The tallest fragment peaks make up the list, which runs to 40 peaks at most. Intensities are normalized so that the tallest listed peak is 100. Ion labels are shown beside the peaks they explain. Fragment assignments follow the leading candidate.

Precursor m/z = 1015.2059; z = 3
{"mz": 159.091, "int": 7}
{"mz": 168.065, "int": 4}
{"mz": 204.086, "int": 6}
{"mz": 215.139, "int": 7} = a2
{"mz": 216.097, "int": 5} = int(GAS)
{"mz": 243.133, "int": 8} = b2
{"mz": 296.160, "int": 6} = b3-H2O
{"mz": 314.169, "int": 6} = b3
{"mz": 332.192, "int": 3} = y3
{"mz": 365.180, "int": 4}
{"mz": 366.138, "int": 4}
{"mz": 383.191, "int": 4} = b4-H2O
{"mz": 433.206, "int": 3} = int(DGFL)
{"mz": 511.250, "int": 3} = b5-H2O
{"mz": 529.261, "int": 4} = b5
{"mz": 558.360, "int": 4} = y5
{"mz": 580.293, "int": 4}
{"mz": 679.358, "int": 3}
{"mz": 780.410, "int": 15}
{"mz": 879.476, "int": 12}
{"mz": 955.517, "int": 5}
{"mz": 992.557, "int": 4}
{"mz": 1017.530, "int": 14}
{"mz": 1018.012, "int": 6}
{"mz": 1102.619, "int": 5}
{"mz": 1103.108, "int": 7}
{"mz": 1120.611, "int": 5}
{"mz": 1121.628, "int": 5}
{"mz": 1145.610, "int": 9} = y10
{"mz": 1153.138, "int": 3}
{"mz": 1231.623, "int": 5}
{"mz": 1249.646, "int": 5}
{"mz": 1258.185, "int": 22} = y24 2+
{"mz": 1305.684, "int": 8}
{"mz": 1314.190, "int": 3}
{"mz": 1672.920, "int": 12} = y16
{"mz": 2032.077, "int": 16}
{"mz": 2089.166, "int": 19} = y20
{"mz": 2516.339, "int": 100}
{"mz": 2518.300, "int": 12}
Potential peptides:
* ELASQPDVDGFLVGGASLK(me)PEFVDIINAK	35%

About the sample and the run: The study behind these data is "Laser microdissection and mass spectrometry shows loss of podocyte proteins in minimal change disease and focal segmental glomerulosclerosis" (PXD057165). Sample origin: Homo sapiens. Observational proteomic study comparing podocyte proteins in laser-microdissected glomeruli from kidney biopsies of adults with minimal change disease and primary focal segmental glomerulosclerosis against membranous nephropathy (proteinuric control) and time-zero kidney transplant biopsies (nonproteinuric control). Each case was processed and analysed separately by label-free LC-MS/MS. Sample conditions: material: kidney glomeruli (laser-microdissected, FFPE biopsy); clinical group: membranous nephropathy. The protein sample was treated with trypsin for digestion. Measured on Q Exactive.